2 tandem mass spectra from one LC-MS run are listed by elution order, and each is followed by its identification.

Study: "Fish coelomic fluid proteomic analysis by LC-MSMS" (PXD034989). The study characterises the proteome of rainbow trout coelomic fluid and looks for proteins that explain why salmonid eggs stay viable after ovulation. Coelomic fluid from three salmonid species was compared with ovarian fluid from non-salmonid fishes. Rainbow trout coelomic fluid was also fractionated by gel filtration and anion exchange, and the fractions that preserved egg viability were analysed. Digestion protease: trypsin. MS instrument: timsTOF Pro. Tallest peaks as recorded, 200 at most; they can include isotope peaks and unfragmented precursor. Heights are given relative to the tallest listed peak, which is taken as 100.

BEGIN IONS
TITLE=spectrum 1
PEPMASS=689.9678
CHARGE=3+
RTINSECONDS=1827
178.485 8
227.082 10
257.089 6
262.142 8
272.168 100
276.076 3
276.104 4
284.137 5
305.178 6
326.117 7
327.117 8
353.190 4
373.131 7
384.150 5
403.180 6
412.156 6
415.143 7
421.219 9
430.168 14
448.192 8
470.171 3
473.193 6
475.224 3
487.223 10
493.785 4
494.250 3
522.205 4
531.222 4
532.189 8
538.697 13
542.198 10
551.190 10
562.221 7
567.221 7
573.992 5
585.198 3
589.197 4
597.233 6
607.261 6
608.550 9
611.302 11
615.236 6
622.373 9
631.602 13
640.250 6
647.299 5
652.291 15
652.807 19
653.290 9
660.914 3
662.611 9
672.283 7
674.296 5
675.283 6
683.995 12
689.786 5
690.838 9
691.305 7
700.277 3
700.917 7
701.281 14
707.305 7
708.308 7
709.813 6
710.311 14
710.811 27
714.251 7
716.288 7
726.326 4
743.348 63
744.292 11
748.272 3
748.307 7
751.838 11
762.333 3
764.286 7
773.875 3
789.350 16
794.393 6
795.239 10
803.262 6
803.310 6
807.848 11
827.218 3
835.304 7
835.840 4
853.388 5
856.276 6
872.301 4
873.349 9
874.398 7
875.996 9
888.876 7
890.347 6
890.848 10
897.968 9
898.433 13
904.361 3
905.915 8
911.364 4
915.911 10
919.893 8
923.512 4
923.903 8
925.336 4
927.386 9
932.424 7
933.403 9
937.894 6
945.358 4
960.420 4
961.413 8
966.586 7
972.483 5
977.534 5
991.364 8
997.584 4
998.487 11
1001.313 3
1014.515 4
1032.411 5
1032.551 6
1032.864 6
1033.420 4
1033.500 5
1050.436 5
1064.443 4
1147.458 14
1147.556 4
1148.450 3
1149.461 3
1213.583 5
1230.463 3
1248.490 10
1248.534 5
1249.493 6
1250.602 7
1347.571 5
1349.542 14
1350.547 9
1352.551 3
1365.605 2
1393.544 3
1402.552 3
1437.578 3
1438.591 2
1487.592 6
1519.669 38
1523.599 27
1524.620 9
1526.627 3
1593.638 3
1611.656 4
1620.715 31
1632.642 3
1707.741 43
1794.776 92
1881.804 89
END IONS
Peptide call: WSSSTTDC[Carbamidomethyl]EPITC[Carbamidomethyl]RDPR 99%
Molecular formula: C83H130N26O32S2
Ions assigned:
272.168,y2
430.168,b4-H2O
531.222,b5-H2O
652.291,y10++
709.813,y11++
743.348,int(PITC[Carbamidomethyl]RD)
888.876,y15-H2O++
890.347,b15-NH3++
890.848,b15-NH3++ isotope
925.336,b8
1014.515,y8
1347.571,b12-H2O
1519.669,y12
1620.715,y13
1707.741,y14
1794.776,y15
1881.804,y16

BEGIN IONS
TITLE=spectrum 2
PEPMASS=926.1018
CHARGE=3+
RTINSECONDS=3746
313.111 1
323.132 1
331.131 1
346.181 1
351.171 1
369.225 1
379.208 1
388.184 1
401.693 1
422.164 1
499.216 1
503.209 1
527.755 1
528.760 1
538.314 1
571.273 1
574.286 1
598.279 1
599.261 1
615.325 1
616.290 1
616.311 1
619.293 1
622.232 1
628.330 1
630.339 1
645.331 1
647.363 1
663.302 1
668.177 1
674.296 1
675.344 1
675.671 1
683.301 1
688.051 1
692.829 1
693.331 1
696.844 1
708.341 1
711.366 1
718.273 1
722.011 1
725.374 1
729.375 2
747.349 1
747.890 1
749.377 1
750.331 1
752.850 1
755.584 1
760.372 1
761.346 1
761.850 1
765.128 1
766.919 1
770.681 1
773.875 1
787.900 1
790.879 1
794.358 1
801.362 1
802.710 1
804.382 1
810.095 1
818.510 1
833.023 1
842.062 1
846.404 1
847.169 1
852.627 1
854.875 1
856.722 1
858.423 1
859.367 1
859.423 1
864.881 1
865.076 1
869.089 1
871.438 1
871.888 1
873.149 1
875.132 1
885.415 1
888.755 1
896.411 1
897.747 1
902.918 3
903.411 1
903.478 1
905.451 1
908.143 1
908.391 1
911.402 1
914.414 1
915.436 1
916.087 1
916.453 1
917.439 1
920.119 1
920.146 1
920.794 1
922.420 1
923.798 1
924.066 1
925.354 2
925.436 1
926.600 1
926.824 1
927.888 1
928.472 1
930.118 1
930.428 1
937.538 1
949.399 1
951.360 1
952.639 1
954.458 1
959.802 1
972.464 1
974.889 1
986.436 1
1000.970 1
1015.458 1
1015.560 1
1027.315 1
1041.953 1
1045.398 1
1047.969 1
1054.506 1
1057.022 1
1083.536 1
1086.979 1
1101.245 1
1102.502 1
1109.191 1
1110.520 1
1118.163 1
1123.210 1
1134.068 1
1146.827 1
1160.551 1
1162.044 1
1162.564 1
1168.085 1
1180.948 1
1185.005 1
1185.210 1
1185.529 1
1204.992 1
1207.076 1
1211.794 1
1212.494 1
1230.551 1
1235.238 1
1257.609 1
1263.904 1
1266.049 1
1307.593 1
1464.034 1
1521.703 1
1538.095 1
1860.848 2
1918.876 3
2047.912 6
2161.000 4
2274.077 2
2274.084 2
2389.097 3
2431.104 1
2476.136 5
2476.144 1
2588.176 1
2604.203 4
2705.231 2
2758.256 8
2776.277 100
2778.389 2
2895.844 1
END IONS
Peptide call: ATQSDLIENPWHGWSHASNAIDGNR 90%
Molecular formula: C119H174N38O40
Ions assigned:
346.181,y3
388.184,b4
503.209,b5
527.755,y10++
571.273,y11++
574.286,y5
598.279,b6-H2O
599.261,b6-NH3
616.290,b6
645.331,y6
692.829,y13++
711.366,b7-H2O
729.375,b7
752.850,y14-NH3++
761.346,y14++
761.850,y14++ isotope
846.404,y8
858.423,b8
859.423,b8 isotope
902.918,y16++
917.439,y9
930.428,b16++
954.458,b9-H2O
972.464,b9
1015.458,y18-H2O++
1054.506,y10
1521.703,y14
1918.876,y17
2047.912,y18
2161.000,y19
2274.077,y20
2389.097,y21
2431.104,b22
2476.136,y22
2604.203,y23
2705.231,y24
2776.277,parent